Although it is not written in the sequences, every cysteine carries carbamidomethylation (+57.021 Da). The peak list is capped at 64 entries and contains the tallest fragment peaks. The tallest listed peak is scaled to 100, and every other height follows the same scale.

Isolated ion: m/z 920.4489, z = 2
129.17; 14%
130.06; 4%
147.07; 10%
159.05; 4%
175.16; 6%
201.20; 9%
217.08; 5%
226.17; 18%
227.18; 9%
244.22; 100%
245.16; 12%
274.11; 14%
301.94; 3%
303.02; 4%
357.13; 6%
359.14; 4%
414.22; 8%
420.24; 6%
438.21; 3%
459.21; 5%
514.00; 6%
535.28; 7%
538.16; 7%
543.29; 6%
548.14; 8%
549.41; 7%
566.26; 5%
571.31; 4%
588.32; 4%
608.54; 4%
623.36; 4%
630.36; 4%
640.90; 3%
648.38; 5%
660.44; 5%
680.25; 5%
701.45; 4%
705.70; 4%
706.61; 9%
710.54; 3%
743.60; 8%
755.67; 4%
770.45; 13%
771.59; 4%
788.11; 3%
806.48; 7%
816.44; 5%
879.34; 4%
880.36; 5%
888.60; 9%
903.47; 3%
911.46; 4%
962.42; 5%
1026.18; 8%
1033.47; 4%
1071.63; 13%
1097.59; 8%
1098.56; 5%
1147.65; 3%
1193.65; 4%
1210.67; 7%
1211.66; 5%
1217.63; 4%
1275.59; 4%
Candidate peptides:
* EVAEHGGM(ox)AQAISEGIPK (confident)
PTMs: oxidation on M8 | Chemical formula: C77H126N22O28S | Intensity explained: 55% | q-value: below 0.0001 | From protein: Probable methylmalonyl-CoA mutase large subunit (MSMEG_3159, A0QX36) | Location: 443-460 | Taxon: Mycolicibacterium smegmatis | Neutral mass: 1838.883 Da | Order not fixed by the main ion series: E1-V2, A3-E4, M8-A11
Matched peaks:
| m/z | ion |
|---|---|
| 147.07 | y1 |
| 244.22 | y2 |
| 357.13 | y3 |
| 414.22 | y4 |
| 543.29 | y5 |
| 630.36 | y6 |
| 743.60 | y7 |
| 1217.63 | y12 |
| 706.61 | y14^2 |
| 806.48 | y16^2 |
| 566.26 | b5 |
| 623.36 | b6 |
| 680.25 | b7 |
| 1097.59 | b11 |
| 1210.67 | b12 |
| 129.17 | y1-H2O |
| 226.17 | y2-H2O |
| 548.14 | b5-H2O |
| 880.36 | b9-H2O |
| 1193.65 | b12-NH3 |
| 201.20 | a2 |
| 538.16 | a5 |
| 911.46 | prec-H2O^2 |
| 1098.56 | b11 M+1 |
| 1211.66 | b12 M+1 |

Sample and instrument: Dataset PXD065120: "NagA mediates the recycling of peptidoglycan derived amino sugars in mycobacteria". The sample is from Mycolicibacterium smegmatis. Recorded for this sample: material: whole cells; medium: Middlebrook 7H9; time: mid-exponential phase (OD600 0.8); genotype: nagA deletion mutant. Digested with trypsin. Mass spectrometer used: Orbitrap Fusion. Fragments were measured at unit resolution, so match them within 0.5 m/z.